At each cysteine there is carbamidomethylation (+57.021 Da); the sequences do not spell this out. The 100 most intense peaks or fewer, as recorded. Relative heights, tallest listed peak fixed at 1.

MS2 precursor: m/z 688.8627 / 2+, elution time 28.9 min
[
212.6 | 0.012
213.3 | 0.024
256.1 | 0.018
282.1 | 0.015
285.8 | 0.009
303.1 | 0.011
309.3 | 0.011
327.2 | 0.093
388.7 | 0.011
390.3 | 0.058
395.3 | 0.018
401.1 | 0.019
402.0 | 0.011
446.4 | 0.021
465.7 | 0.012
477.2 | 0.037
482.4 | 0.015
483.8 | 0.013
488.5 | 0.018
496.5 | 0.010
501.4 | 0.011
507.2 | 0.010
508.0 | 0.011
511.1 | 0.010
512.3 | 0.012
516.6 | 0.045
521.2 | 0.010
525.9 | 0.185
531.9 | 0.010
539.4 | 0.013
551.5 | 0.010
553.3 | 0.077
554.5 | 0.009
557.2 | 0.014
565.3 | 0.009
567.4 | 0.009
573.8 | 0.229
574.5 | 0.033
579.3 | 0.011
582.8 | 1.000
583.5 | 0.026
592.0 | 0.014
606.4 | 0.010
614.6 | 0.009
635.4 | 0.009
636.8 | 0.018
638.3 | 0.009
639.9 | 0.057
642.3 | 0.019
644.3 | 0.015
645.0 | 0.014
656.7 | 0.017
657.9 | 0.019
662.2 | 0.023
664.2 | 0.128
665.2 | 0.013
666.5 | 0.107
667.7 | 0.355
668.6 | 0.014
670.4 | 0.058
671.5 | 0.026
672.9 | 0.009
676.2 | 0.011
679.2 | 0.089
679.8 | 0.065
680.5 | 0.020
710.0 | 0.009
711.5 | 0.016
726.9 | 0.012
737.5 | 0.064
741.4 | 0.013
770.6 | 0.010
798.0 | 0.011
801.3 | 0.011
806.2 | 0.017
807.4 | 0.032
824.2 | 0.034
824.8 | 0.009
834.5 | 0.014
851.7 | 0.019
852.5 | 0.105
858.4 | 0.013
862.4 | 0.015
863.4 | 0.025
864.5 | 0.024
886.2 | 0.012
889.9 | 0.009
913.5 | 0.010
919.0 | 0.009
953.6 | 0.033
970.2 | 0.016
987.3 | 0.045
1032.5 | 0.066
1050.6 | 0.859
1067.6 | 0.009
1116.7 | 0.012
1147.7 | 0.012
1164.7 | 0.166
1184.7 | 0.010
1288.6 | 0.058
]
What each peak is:
- 390.3: y3 +SQR
- 553.3: y4 +Y
- 666.5: y5 +L
- 737.5: y6 +A
- 852.5: y7 +N(deam)
- 953.6: y8 +T
- 477.2: y8^2+
- 1050.6: y9 +P
- 525.9: y9^2+
- 1164.7: y10 +N
- 582.8: y10^2+
- 213.3: b2 +VI
- 327.2: b3 +N
- 987.3: b9
- 1032.5: y9-H2O
- 573.8: y10-H2O^2+
- 807.4: b8-NH3
- 679.8: prec-H2O^2+
- 554.5: y4 isotope
Peptide: VINPTN(deam)ALYSQR (99%)
Chemical formula: C60H97N17O20; Theoretical neutral mass: 1375.7096 Da; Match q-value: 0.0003; Precursor neutral mass: 1375.711 Da; Residues whose order the peaks leave open: V1-I2, S10-R12

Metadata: The sample was prepared from Verticillium longisporum. The digesting enzyme was trypsin. Instrument: LTQ Orbitrap Velos (fragmentation by CID). Expect fragment mass errors of up to 0.5 m/z.